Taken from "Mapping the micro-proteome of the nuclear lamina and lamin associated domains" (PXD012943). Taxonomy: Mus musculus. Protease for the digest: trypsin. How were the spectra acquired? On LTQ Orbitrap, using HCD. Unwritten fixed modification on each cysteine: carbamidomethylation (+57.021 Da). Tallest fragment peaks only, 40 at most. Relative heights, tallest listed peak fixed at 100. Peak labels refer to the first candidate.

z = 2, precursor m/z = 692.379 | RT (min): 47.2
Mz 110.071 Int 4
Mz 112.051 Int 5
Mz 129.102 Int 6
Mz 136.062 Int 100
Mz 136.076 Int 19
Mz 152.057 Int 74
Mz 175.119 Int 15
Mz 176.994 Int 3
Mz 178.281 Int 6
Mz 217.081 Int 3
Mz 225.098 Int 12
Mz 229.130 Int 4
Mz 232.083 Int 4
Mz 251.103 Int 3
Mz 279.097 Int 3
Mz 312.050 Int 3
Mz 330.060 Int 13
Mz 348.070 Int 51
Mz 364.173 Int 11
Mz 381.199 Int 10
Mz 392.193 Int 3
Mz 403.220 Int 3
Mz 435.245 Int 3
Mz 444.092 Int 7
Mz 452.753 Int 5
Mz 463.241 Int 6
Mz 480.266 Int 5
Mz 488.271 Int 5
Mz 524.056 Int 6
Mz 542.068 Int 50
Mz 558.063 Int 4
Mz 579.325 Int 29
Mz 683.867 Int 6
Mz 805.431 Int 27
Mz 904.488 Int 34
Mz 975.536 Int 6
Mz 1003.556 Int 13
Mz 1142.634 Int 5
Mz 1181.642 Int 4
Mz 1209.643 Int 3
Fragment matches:
175.119  y1
579.325  y5
1003.556  y9
225.098  b2
381.199  b3
480.266  b4
805.431  b7
403.220  b7 2+
452.753  b8 2+
975.536  b9
488.271  b9 2+
1209.643  b11
229.130  y2-NH3
392.193  y3-NH3
1142.634  y10-NH3
364.173  b3-NH3
463.241  b4-NH3
1181.642  a11
683.867  prec-NH3 2+
110.071  imm(H)
136.076  imm(Y)
Match: SHRVPLDVAYAR
Confidence in the match: very high, 99%
Modifications: none
Elemental formula: C61H98N20O17
Monoisotopic mass: 1382.7419 Da
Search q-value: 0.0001
Source protein: Plectin (Plec, Q9QXS1)
Location: 3293-3304
Residues whose order the peaks leave open: S1-H2, P5-D7, Y10-A11